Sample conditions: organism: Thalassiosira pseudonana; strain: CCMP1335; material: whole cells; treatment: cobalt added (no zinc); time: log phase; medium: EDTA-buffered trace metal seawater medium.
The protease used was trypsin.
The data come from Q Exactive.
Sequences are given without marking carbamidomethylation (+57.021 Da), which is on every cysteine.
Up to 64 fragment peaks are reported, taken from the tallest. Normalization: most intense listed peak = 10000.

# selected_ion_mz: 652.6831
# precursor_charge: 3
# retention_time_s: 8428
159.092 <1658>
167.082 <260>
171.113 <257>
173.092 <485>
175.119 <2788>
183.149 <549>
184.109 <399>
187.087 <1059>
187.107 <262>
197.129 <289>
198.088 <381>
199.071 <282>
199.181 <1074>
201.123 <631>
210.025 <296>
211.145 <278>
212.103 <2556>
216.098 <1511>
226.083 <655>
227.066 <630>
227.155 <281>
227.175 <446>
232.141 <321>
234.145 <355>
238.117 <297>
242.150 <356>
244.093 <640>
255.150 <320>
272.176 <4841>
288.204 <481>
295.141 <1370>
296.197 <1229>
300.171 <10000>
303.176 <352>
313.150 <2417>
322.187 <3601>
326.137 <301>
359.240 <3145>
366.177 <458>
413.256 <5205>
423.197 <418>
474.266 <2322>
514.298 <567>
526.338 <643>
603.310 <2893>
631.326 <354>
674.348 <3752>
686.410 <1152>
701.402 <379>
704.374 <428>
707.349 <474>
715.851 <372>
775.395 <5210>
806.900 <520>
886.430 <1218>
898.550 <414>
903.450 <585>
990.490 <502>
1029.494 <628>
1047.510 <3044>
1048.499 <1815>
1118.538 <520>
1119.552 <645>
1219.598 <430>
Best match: LWLLPNTAGSQTAEDAIR (prob. 0.90)
Modified residues: none; Calculated monoisotopic mass: 1955.0112 Da; Precursor mass error: +8.3 ppm; Share of listed intensity explained: 75%; Bond coverage: 15 of 17; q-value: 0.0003; Protein: Thiazole synthase (thiG, A0T103); Order not fixed by the main ion series: L1-W2, P5-N6
Interpreted peaks: 300.171 = b2 | 775.395 = y7 | 413.256 = b3 | 272.176 = a2 | 674.348 = y6 | 359.240 = y3 | 1047.510 = y10 | 603.310 = y5 | 175.119 = y1 | 212.103 = internal PN | 313.150 = internal PNT | 474.266 = y4 | 159.092 = W immonium | 216.098 = internal NT | 295.141 = internal PNT-H2O | 886.430 = y8-NH3 | 199.181 = internal LL-CO | 526.338 = b4 | 1029.494 = y10-H2O | 903.450 = y8 | 183.149 = internal LP-CO | 1118.538 = y11 | 990.490 = y9 | 173.092 = internal TA | 288.204 = y2 | 227.175 = internal LL | 1219.598 = y12 | 184.109 = internal PN-CO | 198.088 = internal NT-H2O | 715.851 = y14²⁺ | 211.145 = internal LP